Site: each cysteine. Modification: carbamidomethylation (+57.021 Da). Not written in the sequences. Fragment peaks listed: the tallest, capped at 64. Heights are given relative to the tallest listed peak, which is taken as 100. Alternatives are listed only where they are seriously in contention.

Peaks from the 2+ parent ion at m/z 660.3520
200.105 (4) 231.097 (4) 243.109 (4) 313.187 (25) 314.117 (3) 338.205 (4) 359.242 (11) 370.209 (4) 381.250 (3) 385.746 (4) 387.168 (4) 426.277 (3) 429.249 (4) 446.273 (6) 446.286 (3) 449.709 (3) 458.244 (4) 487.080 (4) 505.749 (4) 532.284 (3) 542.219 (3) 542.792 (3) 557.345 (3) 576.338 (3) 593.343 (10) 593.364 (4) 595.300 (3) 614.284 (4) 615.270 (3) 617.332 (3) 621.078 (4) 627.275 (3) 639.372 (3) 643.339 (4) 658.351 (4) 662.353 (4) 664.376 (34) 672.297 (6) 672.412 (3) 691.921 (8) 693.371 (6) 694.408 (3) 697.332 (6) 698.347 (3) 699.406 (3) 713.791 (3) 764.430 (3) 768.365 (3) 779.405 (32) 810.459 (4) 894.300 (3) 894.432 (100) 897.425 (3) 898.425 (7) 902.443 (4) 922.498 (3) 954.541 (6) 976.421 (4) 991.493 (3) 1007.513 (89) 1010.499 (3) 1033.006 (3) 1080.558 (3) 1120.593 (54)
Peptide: AQLIDDAFSLAR, near certain, 99%
Elemental formula: C58H94N16O19
Precursor mass error: +1.0 ppm
Bond coverage: 8 of 11
Neutral mass: 1318.689 Da
Residues whose order the peaks leave open: A1-Q2, L10-R12
Assigned peaks:
200.105 (4) [b2] 231.097 (4) [?] 243.109 (4) [?] 313.187 (25) [b3] 314.117 (3) [?] 338.205 (4) [?] 359.242 (11) [y3] 370.209 (4) [?] 381.250 (3) [?] 385.746 (4) [?] 387.168 (4) [?] 426.277 (3) [b4] 429.249 (4) [y4-NH3] 446.273 (6) [y4] 446.286 (3) [?] 449.709 (3) [?] 458.244 (4) [?] 487.080 (4) [?] 505.749 (4) [?] 532.284 (3) [?] 542.219 (3) [?] 542.792 (3) [?] 557.345 (3) [?] 576.338 (3) [?] 593.343 (10) [y5] 593.364 (4) [?] 595.300 (3) [?] 614.284 (4) [?] 615.270 (3) [?] 617.332 (3) [?] 621.078 (4) [?] 627.275 (3) [?] 639.372 (3) [?] 643.339 (4) [?] 658.351 (4) [?] 662.353 (4) [?] 664.376 (34) [y6] 672.297 (6) [?] 672.412 (3) [?] 691.921 (8) [?] 693.371 (6) [?] 694.408 (3) [?] 697.332 (6) [?] 698.347 (3) [?] 699.406 (3) [?] 713.791 (3) [?] 764.430 (3) [?] 768.365 (3) [?] 779.405 (32) [y7] 810.459 (4) [?] 894.300 (3) [?] 894.432 (100) [y8] 897.425 (3) [?] 898.425 (7) [?] 902.443 (4) [?] 922.498 (3) [?] 954.541 (6) [?] 976.421 (4) [?] 991.493 (3) [?] 1007.513 (89) [y9] 1010.499 (3) [?] 1033.006 (3) [?] 1080.558 (3) [?] 1120.593 (54) [y10]

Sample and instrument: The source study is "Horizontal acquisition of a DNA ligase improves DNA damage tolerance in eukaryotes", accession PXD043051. Origin (species): Adineta vaga. Conditions of this sample: material: whole animal soluble protein extract. The sample was digested using trypsin. Data acquired on timsTOF Pro.